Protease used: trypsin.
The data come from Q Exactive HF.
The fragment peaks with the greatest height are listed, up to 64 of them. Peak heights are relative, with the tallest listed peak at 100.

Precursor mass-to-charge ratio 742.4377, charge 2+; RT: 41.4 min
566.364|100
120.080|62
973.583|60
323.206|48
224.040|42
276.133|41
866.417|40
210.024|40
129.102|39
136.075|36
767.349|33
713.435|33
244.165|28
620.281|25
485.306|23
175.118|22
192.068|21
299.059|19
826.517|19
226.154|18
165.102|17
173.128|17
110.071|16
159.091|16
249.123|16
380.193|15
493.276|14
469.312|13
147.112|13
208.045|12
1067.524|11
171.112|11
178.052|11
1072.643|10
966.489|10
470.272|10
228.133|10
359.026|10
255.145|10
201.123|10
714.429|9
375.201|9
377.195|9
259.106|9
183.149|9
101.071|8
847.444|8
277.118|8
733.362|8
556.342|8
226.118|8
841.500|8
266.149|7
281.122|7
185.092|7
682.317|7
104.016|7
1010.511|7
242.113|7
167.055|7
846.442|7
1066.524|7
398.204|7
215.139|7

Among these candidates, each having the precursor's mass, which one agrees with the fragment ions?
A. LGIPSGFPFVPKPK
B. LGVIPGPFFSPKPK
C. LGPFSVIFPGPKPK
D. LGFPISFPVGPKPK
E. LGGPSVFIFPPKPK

E, sequence LGGPSVFIFPPKPK. b and y ions matched in the spectrum: 4 for A, 5 for B, 5 for C, 4 for D and 10 for E.

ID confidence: secure, 99%
Peak assignments: 120.08 (imm. F); 129.10 (y1-H2O+); 147.11 (y1+); 171.11 (b2+); 226.15 (y2-H2O+); 228.13 (b3+); 242.11 (internal GPS); 244.17 (y2+); 323.21 (internal PPK); 469.31 (y4+); 470.27 (internal FPPK); 493.28 (b6-H2O+); 566.36 (y5+); 713.44 (y6+); 826.52 (y7+); 973.58 (y8+); 1072.64 (y9+)